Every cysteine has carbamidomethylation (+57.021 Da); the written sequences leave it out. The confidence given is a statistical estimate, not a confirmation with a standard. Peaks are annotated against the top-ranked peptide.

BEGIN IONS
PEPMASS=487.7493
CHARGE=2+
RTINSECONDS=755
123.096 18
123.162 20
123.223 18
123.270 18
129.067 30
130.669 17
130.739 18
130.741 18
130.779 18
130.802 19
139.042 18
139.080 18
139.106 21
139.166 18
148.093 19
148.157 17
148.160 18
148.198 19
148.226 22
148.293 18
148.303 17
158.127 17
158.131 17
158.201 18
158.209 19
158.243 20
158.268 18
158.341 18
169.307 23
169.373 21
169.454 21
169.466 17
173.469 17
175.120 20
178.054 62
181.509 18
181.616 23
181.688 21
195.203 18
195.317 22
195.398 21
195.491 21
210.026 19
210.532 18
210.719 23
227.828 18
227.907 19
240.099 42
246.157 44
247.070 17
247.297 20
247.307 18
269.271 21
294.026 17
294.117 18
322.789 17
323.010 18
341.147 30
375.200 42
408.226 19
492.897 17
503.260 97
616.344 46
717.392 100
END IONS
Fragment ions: 175.120 [y1], 240.099 [b2-H2O], 246.157 [y2], 341.147 [b3-H2O], 375.200 [y3], 503.260 [y4], 616.344 [y5], 717.392 [y6]
Proposed sequence: EQTLQEAR (prob. 99%)
Calculated mass: 973.4829 Da; Error: +1.2 ppm; Bond coverage: 6 of 7; Protein's organism: Kuenenia stuttgartiensis; Order not shown by the fragments: E1-Q2

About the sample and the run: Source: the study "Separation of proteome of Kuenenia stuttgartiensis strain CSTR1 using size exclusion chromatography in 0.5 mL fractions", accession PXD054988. Taxonomy: Candidatus Kuenenia stuttgartensis. Cell extract of the anammox bacterium Kuenenia stuttgartiensis strain CSTR1 was separated by size exclusion chromatography into 0.5 mL fractions. Each fraction and the crude extract were analysed by shotgun proteomics to map protein elution profiles. Sample conditions: run type: fraction series; strain: CSTR1; material: cell extract; extract: size exclusion fraction F18 (0.5 mL); fraction: F18. Protease: trypsin. Which instrument and fragmentation? Orbitrap Fusion and HCD.